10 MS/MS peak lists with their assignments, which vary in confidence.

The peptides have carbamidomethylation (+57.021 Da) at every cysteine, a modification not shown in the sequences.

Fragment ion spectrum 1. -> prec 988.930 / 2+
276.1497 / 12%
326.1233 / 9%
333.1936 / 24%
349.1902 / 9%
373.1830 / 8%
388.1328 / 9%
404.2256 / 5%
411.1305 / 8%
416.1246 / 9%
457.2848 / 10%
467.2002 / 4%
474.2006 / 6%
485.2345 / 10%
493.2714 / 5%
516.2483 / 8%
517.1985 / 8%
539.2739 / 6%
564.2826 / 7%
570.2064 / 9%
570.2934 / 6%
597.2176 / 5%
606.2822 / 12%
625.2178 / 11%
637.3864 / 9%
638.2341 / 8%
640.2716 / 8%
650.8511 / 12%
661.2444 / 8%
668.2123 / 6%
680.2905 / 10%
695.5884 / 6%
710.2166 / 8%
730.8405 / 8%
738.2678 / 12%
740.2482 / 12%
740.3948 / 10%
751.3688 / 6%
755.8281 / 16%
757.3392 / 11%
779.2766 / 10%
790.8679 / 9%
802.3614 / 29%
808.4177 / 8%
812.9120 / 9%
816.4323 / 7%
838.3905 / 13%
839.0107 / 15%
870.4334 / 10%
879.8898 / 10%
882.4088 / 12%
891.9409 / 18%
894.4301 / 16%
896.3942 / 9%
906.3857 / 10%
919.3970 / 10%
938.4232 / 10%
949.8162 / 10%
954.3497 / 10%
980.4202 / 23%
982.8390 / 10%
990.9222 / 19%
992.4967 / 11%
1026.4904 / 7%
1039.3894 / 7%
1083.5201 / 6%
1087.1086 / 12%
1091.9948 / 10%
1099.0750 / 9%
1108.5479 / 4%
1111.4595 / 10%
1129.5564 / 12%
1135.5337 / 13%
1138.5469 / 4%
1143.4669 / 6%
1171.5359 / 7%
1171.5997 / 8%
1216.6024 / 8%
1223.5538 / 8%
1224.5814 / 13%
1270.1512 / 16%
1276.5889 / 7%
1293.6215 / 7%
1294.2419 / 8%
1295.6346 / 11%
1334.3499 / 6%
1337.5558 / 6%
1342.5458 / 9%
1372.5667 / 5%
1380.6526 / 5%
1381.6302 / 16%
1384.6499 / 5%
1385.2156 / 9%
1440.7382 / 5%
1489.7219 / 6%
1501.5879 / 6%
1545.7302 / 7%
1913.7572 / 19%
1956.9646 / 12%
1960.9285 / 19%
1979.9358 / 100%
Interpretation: WCSYSASNNSTIDSAWK
Match confidence: 90%
Lower-ranked matches: n/a
Theoretical neutral mass: 1975.8370 Da
Precursor neutral mass: 1975.845 Da
Order not shown by the fragments: W1-Y4, A6-S7, N8-I12, D13-S14, W16-K17
Peak labels:
y(2): 333.19
p-NH3++: 980.42
y(10): 1135.53
y(5): 606.28
y(12): 1293.62
y(12)-NH3: 1276.59
b(4): 597.22
y(13): 1380.65
y(3): 404.23

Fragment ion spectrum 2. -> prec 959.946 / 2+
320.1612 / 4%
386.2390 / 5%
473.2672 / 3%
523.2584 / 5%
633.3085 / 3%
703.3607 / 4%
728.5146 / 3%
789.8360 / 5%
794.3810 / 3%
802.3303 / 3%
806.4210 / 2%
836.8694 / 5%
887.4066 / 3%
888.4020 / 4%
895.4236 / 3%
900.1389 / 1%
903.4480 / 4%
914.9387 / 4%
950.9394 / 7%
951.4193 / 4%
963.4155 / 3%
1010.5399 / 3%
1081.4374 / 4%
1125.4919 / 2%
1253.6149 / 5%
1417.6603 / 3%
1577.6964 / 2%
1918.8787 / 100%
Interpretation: DKVCYKYTNNCPQTK
Match confidence: 90%
Lower-ranked matches: n/a
Theoretical neutral mass: 1917.8713 Da
Precursor neutral mass: 1917.877 Da
Order not shown by the fragments: D1-K6, Y7-N10, P12-K15
Peak labels:
p-H2O++: 950.94
p-NH3++: 951.42
y(4): 473.27
b(6): 794.38
y(5): 633.31
y(9): 1125.49

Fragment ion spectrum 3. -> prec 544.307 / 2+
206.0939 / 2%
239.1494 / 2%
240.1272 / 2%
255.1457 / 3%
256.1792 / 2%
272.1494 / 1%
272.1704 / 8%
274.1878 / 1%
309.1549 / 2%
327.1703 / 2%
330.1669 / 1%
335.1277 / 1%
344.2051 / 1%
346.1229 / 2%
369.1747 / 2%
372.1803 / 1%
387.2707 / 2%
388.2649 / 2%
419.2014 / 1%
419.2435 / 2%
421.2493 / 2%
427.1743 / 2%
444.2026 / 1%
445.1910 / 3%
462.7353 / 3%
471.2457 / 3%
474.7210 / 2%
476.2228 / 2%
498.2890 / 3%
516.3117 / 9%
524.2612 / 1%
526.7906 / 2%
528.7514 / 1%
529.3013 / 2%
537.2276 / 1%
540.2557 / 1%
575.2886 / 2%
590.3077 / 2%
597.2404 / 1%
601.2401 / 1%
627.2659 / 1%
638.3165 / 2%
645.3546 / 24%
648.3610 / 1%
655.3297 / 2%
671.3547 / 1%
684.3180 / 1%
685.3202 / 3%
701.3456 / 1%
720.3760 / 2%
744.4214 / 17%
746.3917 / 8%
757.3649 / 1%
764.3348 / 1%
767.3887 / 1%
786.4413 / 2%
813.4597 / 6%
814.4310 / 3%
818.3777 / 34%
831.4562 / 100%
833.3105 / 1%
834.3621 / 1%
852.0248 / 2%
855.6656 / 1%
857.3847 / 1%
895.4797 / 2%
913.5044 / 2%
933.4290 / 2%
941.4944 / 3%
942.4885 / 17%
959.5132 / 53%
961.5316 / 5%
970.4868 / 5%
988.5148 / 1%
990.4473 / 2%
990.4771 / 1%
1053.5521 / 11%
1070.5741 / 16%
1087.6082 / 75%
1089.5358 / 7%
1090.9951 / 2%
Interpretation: KQSVEEIVR
Match confidence: 99%
Lower-ranked matches: n/a
Theoretical neutral mass: 1086.6033 Da
Precursor neutral mass: 1086.599 Da
Order not shown by the fragments: none
Peak labels:
y(7): 831.46
p: 1087.61
y(8): 959.51
y(5): 645.35
y(8)-NH3: 942.49
y(6): 744.42
y(4): 516.31
b(7): 814.43
y(8)-H2O: 941.49
int. VEEI: 471.25
int. SVEE: 445.19
b(8)-H2O: 895.48
y(3): 387.27
b(8): 913.50
b(3)-NH3: 327.17
b(2)-H2O: 239.15
b(6)-NH3: 684.32
b(6): 701.35
y(2): 274.19

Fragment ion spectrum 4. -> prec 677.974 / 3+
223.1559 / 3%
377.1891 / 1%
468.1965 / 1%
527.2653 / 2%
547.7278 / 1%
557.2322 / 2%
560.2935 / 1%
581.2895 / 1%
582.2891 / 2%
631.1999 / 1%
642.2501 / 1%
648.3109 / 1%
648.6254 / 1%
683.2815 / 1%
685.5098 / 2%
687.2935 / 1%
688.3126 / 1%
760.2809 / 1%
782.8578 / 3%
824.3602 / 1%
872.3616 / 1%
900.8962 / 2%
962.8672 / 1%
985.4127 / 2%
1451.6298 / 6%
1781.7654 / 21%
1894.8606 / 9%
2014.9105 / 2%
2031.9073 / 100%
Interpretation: HLGCLPLEQCHCTHGGR
Match confidence: 99%
Lower-ranked matches: n/a
Theoretical neutral mass: 2030.8986 Da
Precursor neutral mass: 2030.900 Da
Order not shown by the fragments: G3-C4, P6-C10, T13-G15, G16-R17
Peak labels:
p: 2031.91
y(15): 1781.77
y(16): 1894.86
y(12): 1451.63
a(2): 223.16
y(13)++: 782.86
y(5): 527.27
b(15)++: 900.90
b(5): 581.29
y(9)-H2O++: 547.73
y(7): 824.36
b(4): 468.20
y(6): 687.29

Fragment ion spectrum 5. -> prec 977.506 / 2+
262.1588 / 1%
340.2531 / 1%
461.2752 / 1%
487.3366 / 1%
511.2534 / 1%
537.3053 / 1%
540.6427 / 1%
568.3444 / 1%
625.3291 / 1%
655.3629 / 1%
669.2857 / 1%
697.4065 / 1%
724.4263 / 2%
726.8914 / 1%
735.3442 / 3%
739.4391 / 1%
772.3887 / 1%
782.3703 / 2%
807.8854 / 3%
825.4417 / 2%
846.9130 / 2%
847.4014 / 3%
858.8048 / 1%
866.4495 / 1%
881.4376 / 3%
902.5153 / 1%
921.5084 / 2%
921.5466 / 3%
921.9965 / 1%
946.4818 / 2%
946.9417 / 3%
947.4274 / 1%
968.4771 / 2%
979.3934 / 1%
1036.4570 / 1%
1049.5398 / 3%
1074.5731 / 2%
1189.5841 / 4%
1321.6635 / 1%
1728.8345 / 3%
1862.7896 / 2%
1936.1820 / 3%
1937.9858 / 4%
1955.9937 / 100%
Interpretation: LLLFDYDKVELANMNR
Match confidence: 90%
Lower-ranked matches: n/a
Theoretical neutral mass: 1953.0030 Da
Precursor neutral mass: 1952.997 Da
Order not shown by the fragments: D5-Y6, E10-R16
Peak labels:
y(10): 1189.58
y(7): 847.40
y(13)++: 807.89
b(15)-H2O++: 881.44
y(8): 946.48
y(9): 1074.57
b(3): 340.25
b(4): 487.34

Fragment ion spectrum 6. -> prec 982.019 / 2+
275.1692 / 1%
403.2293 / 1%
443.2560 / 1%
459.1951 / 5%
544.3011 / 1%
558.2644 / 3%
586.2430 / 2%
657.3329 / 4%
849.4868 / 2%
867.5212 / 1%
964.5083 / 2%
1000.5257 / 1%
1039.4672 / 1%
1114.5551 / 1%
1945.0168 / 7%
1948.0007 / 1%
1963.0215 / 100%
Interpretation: HTGYVVTQLDGLYLGAQK
Match confidence: 90%
Lower-ranked matches: n/a
Theoretical neutral mass: 1962.0211 Da
Precursor neutral mass: 1962.023 Da
Order not shown by the fragments: H1-Y4, T7-L9, G11-L14, G15-A16, Q17-K18
Peak labels:
p: 1963.02
b(4): 459.20
b(6): 657.33
b(5): 558.26
y(9): 964.51
y(8): 849.49
y(4): 403.23
y(2): 275.17
b(10): 1114.56

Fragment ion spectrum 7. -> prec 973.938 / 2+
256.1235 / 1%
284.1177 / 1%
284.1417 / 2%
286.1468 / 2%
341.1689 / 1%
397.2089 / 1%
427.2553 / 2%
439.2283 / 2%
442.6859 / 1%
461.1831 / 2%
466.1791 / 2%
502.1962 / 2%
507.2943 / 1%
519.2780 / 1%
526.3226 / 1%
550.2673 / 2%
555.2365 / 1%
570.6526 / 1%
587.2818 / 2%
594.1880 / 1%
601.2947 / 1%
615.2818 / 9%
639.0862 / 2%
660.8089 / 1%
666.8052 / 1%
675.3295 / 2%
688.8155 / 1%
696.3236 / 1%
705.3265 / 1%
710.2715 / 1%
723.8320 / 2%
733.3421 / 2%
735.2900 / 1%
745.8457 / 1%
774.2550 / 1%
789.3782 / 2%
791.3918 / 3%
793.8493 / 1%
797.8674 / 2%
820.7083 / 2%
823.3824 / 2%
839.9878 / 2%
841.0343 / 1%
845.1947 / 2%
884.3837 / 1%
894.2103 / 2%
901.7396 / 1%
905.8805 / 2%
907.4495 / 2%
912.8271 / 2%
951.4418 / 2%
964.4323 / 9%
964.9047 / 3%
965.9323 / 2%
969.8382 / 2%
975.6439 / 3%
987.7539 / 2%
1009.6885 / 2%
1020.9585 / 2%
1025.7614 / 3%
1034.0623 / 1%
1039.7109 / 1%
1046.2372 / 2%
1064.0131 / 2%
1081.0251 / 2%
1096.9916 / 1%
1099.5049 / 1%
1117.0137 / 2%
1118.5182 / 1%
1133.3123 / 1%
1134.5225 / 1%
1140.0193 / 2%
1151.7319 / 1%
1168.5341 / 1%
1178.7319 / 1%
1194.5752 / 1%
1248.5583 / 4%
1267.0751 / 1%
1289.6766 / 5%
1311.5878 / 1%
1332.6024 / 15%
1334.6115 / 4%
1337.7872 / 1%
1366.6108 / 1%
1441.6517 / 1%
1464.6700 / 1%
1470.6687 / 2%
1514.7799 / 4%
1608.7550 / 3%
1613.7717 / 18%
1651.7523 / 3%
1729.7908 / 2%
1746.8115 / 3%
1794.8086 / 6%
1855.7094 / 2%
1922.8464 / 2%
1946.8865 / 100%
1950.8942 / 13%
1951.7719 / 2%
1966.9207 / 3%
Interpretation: no reliable match
Precursor neutral mass: 1945.861 Da

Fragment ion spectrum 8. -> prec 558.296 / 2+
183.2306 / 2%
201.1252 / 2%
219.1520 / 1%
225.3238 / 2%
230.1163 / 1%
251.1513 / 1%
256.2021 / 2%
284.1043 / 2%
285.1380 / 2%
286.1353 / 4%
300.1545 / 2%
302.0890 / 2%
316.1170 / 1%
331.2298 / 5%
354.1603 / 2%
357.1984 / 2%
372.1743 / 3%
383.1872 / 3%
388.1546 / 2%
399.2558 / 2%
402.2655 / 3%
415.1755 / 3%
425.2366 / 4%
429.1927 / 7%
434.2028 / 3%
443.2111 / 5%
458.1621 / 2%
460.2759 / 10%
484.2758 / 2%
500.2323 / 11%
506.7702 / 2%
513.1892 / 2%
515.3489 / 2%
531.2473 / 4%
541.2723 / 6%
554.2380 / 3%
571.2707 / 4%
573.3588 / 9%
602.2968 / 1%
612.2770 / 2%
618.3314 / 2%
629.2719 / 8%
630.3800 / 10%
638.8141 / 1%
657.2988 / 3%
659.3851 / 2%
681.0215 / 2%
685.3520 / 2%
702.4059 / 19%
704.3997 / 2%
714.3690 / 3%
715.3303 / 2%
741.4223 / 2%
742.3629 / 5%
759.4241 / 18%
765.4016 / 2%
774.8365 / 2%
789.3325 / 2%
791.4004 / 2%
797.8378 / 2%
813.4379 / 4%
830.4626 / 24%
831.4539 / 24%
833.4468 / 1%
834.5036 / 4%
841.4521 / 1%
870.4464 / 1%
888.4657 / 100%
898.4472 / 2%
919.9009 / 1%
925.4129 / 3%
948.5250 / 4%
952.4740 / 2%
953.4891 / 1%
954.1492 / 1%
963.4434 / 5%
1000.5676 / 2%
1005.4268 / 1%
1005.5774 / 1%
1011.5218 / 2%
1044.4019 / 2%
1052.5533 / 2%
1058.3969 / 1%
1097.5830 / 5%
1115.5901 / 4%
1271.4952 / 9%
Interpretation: DGLAEDLAALK
Match confidence: 95%
Lower-ranked matches: n/a
Theoretical neutral mass: 1114.5870 Da
Precursor neutral mass: 1114.577 Da
Order not shown by the fragments: G2-L3, A9-K11
Peak labels:
y(8): 830.46
y(7): 759.42
y(6): 630.38
y(3): 331.23
b(3): 286.14
p: 1115.59
y(8)-NH3: 813.44
y(4): 402.27
y(5): 515.35
y(10): 1000.57
y(7)-H2O: 741.42

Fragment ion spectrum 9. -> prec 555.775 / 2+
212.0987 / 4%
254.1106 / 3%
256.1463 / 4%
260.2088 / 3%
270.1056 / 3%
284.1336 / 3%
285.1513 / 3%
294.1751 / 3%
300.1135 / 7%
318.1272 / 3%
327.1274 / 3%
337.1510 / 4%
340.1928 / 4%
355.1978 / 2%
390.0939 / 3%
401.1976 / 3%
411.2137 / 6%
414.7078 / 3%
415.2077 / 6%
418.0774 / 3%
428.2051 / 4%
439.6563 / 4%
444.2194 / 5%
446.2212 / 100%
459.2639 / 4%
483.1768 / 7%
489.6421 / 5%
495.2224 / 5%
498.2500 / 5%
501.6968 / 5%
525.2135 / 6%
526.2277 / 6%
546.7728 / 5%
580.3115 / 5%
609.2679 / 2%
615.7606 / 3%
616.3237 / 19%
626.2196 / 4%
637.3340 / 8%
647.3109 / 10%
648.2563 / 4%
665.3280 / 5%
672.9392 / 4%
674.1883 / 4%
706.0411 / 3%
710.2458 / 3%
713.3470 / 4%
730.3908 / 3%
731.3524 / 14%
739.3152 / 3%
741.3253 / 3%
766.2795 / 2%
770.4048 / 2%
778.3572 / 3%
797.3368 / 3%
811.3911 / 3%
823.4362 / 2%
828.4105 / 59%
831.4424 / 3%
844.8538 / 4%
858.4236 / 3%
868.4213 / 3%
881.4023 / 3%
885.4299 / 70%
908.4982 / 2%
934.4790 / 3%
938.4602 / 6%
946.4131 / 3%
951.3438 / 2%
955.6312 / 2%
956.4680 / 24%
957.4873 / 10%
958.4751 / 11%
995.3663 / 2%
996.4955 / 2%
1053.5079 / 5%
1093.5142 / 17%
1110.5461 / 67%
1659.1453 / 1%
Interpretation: no confident match
Precursor neutral mass: 1109.535 Da

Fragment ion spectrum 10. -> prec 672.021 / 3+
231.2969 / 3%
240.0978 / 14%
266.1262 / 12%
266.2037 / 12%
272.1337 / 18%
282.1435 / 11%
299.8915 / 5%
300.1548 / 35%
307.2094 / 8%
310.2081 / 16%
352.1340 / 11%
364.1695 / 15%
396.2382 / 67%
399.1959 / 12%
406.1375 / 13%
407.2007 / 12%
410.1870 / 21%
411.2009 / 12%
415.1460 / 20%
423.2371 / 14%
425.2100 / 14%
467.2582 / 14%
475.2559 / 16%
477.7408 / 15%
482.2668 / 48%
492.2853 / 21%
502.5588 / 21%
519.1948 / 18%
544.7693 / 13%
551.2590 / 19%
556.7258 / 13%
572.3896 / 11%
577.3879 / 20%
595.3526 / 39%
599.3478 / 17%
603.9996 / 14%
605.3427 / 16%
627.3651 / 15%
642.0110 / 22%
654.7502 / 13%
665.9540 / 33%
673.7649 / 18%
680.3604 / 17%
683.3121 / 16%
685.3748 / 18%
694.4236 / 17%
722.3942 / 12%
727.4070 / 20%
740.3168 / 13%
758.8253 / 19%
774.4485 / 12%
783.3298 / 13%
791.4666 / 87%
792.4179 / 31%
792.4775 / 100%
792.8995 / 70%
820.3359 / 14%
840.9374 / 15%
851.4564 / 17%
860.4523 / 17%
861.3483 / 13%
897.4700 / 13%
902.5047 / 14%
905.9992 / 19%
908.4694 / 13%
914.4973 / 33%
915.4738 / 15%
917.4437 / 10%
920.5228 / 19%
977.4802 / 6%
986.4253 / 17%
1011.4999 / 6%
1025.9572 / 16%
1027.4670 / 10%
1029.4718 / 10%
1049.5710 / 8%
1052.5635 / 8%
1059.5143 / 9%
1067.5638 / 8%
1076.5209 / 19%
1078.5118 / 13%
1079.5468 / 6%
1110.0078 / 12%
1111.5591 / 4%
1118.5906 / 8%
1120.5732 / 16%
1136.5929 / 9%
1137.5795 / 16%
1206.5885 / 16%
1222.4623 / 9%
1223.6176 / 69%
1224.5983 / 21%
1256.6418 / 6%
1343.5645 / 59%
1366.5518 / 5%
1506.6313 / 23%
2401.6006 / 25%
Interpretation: unassigned
Precursor neutral mass: 2013.041 Da

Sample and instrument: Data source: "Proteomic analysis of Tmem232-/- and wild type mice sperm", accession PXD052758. The sample material stems from Mus musculus. Proteolysis: trypsin. The mass spectrometer used for acquisition was timsTOF Pro. Processing: isotope clusters collapsed and converted to charge 1; other peaks left as measured.